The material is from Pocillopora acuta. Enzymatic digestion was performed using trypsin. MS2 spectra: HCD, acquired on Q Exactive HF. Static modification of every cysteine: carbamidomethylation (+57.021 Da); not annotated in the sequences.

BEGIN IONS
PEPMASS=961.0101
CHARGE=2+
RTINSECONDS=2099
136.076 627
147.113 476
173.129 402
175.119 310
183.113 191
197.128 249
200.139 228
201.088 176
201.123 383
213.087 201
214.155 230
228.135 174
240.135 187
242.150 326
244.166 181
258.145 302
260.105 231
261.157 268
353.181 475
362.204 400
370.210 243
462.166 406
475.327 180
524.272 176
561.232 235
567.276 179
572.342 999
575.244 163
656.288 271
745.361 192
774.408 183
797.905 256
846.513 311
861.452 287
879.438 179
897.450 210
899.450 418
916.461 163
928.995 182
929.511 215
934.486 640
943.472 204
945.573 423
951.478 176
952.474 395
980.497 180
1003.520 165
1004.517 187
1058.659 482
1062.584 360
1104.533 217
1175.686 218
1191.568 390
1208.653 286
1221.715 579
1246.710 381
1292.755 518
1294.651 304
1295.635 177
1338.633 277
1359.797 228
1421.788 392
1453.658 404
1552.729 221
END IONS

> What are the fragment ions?
147.113 y1, 475.327 y4, 945.573 y8, 1058.659 y9, 1221.715 y10, 1292.755 y11, 1421.788 y12, 201.123 b2, 258.145 b3, 183.113 b2-H2O, 240.135 b3-H2O, 879.438 b16-NH3²⁺, 173.129 a2, 136.076 imm Y

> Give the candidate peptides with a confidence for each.
SLGNQEAYLVEIESLKK
Assignment confidence: probable, 90%
Other contenders: none
Likely also present: VCSDVIALKPDVVFTEK/2 at m/z 960.51, with 260.105 b2, 462.166 b4, 524.272 y4, 745.361 b7, 934.486 y8, 1062.584 y9, 1246.710 y11, 1359.797 y12